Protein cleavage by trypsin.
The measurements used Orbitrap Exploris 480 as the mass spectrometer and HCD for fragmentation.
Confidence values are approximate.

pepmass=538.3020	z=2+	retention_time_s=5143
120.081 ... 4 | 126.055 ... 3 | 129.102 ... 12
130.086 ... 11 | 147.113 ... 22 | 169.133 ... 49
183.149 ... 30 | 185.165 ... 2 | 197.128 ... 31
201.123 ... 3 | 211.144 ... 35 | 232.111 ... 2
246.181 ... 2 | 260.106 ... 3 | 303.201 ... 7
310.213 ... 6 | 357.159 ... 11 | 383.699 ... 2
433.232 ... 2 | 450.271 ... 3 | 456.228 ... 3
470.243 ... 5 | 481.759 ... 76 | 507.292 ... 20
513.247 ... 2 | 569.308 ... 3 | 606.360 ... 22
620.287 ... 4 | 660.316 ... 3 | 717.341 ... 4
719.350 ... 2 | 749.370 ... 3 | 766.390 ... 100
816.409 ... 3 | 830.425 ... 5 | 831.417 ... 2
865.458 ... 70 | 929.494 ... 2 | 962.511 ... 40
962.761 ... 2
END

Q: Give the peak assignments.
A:
ion	m/z
imm. F	120.081
y1-H2O	129.102
y1-NH3	130.086
y1	147.113
internal-PV-CO	169.133
a2	183.149
internal-PV	197.128
b2	211.144
internal-VC[Carbamidomethyl]-CO	232.111
y2	246.181
internal-VC[Carbamidomethyl]	260.106
y3	303.201
b3	310.213
internal-PVC[Carbamidomethyl]	357.159
y7 2+	383.699
y8 2+	433.232
y4	450.271
internal-PVC[Carbamidomethyl]V	456.228
b4	470.243
y9 2+	481.759
y5	507.292
internal-PVC[Carbamidomethyl]VG	513.247
b5	569.308
y6	606.360
internal-PVC[Carbamidomethyl]VGF	660.316
y7-NH3	749.370
y7	766.390
b8	830.425
y8	865.458
b9	929.494
y9	962.511

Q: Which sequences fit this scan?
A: LPVC[Carbamidomethyl]VGFGVK
Match confidence: very high, 99%

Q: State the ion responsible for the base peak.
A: Ion y7 is the peak at m/z 766.390: the last 7 residues (CVGFGVK), charge 1+.

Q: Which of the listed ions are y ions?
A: y1, y2, y3, y4, y5, y6, y7, y8 and y9.

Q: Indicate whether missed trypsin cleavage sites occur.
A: The peptide contains none.